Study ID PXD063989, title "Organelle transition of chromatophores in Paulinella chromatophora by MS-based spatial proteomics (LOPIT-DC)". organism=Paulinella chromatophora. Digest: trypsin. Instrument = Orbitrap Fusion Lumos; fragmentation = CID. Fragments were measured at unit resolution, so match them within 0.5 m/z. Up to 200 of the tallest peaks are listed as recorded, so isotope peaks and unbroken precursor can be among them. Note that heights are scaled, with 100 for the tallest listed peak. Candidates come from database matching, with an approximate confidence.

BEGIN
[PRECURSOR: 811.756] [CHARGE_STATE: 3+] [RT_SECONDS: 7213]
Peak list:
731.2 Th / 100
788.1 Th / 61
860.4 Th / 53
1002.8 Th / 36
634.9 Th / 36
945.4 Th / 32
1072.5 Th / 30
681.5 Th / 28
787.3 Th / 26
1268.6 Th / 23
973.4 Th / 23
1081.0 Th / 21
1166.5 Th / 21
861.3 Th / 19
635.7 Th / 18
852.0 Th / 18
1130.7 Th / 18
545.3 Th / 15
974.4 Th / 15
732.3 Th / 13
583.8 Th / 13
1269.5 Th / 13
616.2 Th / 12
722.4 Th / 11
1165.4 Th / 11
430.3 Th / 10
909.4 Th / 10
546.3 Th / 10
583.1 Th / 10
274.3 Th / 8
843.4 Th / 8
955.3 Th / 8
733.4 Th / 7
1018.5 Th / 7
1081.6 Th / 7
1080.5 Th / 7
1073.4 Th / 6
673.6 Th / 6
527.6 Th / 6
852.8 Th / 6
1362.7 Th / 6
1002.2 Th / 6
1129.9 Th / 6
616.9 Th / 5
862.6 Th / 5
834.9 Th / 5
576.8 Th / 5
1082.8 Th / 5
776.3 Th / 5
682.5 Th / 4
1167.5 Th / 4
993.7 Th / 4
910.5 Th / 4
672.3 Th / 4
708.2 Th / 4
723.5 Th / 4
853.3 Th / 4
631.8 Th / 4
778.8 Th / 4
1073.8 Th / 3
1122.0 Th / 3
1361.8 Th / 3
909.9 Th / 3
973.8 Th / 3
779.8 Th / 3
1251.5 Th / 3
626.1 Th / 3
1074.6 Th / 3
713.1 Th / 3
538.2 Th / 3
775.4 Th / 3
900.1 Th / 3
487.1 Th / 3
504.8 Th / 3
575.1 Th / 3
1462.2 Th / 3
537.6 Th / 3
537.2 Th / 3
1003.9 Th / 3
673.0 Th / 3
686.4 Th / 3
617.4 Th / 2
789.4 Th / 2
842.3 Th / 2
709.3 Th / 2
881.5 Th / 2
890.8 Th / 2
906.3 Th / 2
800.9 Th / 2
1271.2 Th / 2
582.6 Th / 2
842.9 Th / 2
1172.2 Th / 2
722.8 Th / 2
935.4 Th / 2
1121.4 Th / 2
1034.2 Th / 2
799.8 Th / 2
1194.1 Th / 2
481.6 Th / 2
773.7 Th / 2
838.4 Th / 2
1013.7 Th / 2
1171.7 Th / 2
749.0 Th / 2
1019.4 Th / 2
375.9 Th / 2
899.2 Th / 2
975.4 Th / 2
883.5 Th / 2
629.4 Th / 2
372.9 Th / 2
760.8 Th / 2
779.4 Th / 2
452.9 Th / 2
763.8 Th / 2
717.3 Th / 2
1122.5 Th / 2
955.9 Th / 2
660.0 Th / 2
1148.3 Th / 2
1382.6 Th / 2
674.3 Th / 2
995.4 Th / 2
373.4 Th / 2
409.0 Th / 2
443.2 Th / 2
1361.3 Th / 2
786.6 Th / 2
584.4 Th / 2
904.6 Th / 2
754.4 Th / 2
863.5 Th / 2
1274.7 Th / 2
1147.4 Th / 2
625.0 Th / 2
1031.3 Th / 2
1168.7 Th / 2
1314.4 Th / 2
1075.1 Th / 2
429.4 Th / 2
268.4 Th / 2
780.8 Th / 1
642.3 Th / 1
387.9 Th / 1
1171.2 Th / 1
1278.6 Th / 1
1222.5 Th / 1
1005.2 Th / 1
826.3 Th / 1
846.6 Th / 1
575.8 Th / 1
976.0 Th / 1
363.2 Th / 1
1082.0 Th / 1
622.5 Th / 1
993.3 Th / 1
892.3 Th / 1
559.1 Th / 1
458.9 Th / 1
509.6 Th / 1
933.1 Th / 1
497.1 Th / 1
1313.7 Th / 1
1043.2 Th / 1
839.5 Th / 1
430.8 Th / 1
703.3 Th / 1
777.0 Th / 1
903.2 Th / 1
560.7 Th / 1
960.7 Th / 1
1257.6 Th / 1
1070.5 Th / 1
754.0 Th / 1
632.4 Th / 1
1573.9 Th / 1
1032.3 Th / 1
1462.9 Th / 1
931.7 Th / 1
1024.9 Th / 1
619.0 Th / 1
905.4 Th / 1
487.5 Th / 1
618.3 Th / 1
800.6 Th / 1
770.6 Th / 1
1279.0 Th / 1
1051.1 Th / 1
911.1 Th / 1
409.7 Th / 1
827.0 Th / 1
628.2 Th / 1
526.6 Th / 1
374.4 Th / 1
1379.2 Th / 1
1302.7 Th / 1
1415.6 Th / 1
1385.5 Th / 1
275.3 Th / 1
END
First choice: RLPNFFENFPVVLEDADGVVR (confidence 0.99)
Elemental formula: C112H169N29O32
Calculated mass: 2432.2488 Da
Intensity explained: 52%
Backbone bonds with an ion: 12 of 20
Protein: Photosystem II CP47 reaction center protein (psbB, B1X541)
Order not fixed by the main ion series: R1-F6, E7-N8, G18-V19, V20-R21
Labelled peaks:
y2 274.3
y4 or y8(2+) 430.3
y9(2+) 487.1
y5 545.3
b9(2+) 583.8
y6 616.2
b10(2+) 631.8
y12(2+) 634.9
b11(2+) 681.5
y13(2+) 708.2
b12-NH3(2+) or b12-H2O(2+) 722.4
y7 or b12(2+) 731.2
b6 775.4
b13(2+) 787.3
y8-H2O 842.3
b14(2+) 852.0
y8 860.4
y8+i 861.3
b15(2+) 909.4
b16(2+) 945.4
y9-H2O 955.3
y9 973.4
b17(2+) 1002.8
b8 1018.5
b8+i 1019.4
y10 1072.5
b19(2+) 1081.0
b9 1165.4
y12 1268.6
y12+i 1269.5